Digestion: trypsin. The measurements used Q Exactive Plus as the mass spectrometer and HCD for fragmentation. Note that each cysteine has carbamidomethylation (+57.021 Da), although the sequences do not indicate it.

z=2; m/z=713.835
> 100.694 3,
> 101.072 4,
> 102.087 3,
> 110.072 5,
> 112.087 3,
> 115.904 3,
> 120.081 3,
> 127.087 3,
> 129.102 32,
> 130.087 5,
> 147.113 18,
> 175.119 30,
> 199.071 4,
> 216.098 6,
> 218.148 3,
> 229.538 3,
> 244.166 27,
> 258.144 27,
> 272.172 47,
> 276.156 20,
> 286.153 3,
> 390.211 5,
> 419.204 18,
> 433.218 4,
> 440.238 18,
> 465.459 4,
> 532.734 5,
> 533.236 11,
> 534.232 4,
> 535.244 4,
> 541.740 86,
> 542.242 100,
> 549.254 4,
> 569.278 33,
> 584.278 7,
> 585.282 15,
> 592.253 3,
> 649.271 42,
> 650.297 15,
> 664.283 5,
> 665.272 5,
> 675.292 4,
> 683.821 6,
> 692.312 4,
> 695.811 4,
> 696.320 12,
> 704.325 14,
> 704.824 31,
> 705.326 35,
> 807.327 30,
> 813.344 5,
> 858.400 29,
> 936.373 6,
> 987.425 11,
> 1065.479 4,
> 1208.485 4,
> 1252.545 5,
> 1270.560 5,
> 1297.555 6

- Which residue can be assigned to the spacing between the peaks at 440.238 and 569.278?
  Delta = 129.040; match: glutamate (E) (residue mass 129.043).

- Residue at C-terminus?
  It is arginine (R).

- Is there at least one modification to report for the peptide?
  No modification to report.

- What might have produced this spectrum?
  SQELREDEHQR (strong, 95%)

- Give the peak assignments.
  101.072	imm. Q
110.072	imm. H
112.087	imm. R-NH3
175.119	y(1)
199.071	b(2)-NH3
216.098	b(2)
286.153	y(2)-NH3
440.238	y(3)
569.278	y(4)
704.824	prec-H2O++
705.326	prec-NH3++
813.344	y(6)
858.400	b(7)
987.425	b(8)
1252.545	b(10)

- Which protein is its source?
  AFG1-like ATPase (Afg1l, Q3V384), residues 85 to 95; it is shared, with other genes numbering 1.

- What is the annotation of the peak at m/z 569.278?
  m/z 569.278 represents y(4), namely the last 4 residues (EHQR), charge 1+.

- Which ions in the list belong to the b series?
  b2, b7, b8 and b10.